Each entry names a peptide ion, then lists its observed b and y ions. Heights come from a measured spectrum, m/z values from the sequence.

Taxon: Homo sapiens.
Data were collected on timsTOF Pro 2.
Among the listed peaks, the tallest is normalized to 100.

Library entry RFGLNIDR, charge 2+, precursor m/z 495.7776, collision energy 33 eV
290.146 6 y2
304.177 50 b2
403.230 63 y3
474.282 58 b4
517.273 30 y4
588.325 100 b5
687.378 24 y6
701.409 37 b6
816.436 26 b7
834.447 73 y7

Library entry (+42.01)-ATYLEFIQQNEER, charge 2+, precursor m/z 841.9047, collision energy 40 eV
378.166 58 b3
433.204 40 y3
491.250 65 b4
547.247 71 y4
620.293 100 b5
675.306 74 y5
767.361 55 b6
803.364 86 y6
880.445 32 b7
916.448 37 y7
1063.517 36 y8
1192.559 41 y9
1305.643 39 y10
1468.707 42 y11

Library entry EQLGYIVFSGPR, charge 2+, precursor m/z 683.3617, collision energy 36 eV
258.108 72 b2
329.193 68 y3
371.193 90 b3
416.225 43 y4
428.214 14 b4
563.294 42 y5
591.277 36 b5
662.362 100 y6
704.361 35 b6
775.446 68 y7
938.509 21 y8
995.531 66 y9
1108.615 39 y10
1191.604 14 b11